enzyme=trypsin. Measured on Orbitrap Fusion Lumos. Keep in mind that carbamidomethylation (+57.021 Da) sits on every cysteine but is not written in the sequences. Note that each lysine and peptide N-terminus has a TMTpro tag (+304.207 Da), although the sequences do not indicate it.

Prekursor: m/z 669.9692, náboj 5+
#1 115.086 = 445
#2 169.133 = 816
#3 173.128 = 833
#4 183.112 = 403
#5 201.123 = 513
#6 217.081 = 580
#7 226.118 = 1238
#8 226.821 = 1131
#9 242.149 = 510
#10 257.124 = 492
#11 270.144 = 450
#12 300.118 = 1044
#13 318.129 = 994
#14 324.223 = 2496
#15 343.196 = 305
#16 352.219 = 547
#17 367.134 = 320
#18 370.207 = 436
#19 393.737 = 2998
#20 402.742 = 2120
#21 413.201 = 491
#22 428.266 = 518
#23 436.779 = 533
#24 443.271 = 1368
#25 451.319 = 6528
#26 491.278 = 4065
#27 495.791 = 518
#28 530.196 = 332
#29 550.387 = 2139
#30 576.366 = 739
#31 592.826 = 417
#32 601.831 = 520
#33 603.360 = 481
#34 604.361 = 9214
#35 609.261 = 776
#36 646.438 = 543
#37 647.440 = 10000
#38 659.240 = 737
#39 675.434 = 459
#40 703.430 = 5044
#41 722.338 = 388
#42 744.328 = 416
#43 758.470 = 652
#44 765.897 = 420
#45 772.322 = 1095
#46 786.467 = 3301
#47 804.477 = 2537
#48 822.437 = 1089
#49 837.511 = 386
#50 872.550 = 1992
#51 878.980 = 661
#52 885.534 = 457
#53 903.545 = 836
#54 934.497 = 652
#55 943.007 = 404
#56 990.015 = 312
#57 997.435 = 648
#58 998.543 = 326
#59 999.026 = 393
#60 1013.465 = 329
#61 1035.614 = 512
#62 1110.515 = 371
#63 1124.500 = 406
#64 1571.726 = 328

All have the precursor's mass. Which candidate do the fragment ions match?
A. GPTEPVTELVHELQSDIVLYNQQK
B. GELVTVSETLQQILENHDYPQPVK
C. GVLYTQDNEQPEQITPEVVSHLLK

GELVTVSETLQQILENHDYPQPVK, listed as B. Series b and y, matched ions: 1 for A, 16 for B and 1 for C.

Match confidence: 99%
Matched peaks: 451.319 -> y1, 550.387 -> y2, 647.440 -> y3, 324.223 -> y3^2, 872.550 -> y5, 436.779 -> y5^2, 1035.614 -> y6, 765.897 -> y10^2, 822.437 -> y11^2, 878.980 -> y12^2, 943.007 -> y13^2, 491.278 -> b2, 604.361 -> b3, 703.430 -> b4, 804.477 -> b5, 903.545 -> b6, 758.470 -> y4-NH3, 428.266 -> y5-NH3^2, 934.497 -> y13-NH3^2, 786.467 -> b5-H2O, 885.534 -> b6-H2O, 576.366 -> a3, 675.434 -> a4, 173.128 -> VT-CO internal, 183.112 -> VT-H2O internal, 201.123 -> VT internal, 217.081 -> SE internal, 226.118 -> PQ internal, 242.149 -> LQ internal, 257.124 -> QQ internal, 300.118 -> SET-H2O internal, 318.129 -> SET internal, 343.196 -> TLQ internal, 367.134 -> NHD internal, 370.207 -> LQQ internal, 530.196 -> NHDY internal